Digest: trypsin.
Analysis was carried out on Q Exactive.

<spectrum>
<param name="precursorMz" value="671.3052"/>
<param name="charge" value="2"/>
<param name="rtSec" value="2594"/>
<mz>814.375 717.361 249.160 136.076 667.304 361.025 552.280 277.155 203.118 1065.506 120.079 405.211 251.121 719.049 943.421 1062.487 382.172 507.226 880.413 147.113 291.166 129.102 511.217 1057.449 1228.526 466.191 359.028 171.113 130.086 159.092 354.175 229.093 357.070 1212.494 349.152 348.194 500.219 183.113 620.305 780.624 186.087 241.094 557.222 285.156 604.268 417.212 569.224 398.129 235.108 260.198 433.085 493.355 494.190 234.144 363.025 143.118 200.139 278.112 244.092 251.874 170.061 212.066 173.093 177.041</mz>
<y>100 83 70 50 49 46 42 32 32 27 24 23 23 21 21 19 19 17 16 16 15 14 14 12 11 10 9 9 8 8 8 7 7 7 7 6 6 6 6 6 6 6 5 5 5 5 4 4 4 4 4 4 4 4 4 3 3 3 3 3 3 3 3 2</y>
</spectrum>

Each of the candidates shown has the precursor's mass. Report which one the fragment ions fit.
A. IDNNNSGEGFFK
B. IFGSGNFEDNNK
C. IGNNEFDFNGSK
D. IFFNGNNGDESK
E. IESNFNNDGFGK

C
For the b and y ions, the match counts are 2 for A, 3 for B, 12 for C, 4 for D and 2 for E.

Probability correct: 99%
Marked peaks:
y7: 814.375
y6: 667.304
y5: 552.280
Imm-F: 120.079
y4: 405.211
y8: 943.421
b4-NH3: 382.172
y1: 147.113
y3: 291.166
y1-H2O: 129.102
b5-NH3: 511.217
y9: 1057.449
y11: 1228.526
b2: 171.113
y1-NH3: 130.086
b3: 285.156
y2: 234.144
a2: 143.118